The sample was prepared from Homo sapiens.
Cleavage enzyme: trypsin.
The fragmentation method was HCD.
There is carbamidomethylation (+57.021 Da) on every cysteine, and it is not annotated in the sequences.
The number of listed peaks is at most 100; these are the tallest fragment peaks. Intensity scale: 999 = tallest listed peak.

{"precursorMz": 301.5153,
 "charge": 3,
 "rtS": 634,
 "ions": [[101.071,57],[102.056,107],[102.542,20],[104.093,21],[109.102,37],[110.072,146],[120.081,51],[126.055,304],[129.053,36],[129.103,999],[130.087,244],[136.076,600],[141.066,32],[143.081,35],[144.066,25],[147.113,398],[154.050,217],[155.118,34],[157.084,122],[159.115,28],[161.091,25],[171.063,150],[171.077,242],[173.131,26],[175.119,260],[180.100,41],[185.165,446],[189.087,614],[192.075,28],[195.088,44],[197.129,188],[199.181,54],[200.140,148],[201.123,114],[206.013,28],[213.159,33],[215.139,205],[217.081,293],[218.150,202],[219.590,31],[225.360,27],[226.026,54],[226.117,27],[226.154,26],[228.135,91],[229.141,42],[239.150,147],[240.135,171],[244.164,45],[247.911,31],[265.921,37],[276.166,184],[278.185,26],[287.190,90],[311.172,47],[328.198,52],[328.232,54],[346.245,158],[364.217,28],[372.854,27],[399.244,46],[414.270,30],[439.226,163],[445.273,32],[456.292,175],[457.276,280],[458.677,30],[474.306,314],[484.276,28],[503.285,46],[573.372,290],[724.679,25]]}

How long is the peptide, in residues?
8 amino acid residues.

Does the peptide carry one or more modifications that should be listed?
Modifications to report: none.

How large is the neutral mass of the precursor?
A neutral mass of 901.524 Da follows from (m/z − 1.00728) × 3.

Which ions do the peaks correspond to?
147.11,y1 +K
218.15,y2 +A
346.25,y3 +K
474.31,y4 +Q
573.37,y5 +V
287.19,y5 2+
217.08,b2 +SE
129.10,y1-H2O
130.09,y1-NH3
200.14,y2-H2O
201.12,y2-NH3
456.29,y4-H2O
457.28,y4-NH3
229.14,y4-NH3 2+
399.24,y7-H2O 2+
189.09,a2
328.20,int QKA
101.07,imm Q
102.06,imm E

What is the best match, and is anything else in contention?
SELVQKAK
Probability: 0.99
Not ruled out: none found

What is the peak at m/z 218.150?
Ion y2 is the peak at m/z 218.150: the last 2 residues (AK), charge 1+.

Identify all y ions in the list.
y1, y2, y3, y4 and y5.

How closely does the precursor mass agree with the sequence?
That is an error of +0.9 ppm, since the calculated m/z is 301.5150.

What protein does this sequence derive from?
14-3-3 protein beta/alpha (YWHAB, P31946), residues 6 to 13.